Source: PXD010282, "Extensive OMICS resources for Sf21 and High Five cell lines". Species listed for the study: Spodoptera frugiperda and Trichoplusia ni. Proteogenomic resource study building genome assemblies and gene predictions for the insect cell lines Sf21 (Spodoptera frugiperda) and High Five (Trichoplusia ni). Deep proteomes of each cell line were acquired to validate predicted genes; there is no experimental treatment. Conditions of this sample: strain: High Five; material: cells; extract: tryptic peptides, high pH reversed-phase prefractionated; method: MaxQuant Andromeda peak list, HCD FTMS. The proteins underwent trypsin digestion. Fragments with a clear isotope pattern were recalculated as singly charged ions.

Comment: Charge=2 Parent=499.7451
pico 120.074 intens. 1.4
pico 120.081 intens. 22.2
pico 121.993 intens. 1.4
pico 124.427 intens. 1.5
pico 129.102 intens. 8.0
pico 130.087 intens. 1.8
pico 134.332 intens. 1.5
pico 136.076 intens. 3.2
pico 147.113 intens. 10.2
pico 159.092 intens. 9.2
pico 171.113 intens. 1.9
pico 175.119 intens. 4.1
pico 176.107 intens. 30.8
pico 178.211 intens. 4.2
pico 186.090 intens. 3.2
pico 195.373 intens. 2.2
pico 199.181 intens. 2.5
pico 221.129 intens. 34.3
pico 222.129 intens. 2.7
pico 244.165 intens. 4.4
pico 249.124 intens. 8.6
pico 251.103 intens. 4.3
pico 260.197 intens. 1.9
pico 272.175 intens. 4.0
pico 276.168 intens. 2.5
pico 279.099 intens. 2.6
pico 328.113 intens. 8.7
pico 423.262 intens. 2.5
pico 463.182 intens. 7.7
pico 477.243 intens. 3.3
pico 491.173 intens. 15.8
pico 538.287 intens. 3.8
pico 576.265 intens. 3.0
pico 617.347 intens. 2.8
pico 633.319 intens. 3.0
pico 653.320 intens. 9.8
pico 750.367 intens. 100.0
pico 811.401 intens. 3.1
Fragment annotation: Imm-F = 120.081, y1-H2O = 129.102, y1-NH3 = 130.087, Imm-Y = 136.076, y1 = 147.113, a2 = 221.129, a2 isotope = 222.129, b2 = 249.124, int(DY-CO) = 251.103, y2 = 260.197, int(DY) = 279.099, int(PDD) = 328.113, y3 = 423.262, y4 = 538.287, y5 = 653.320, y6 = 750.367
Rank 1: FTPDDYIK
Probability correct: 99%
Close rivals: none in contention
Mods: none; Formula: C47H67N9O15; Calculated monoisotopic mass: 997.4757 Da; Precursor neutral mass: 997.476 Da; Order not shown by the fragments: F1-T2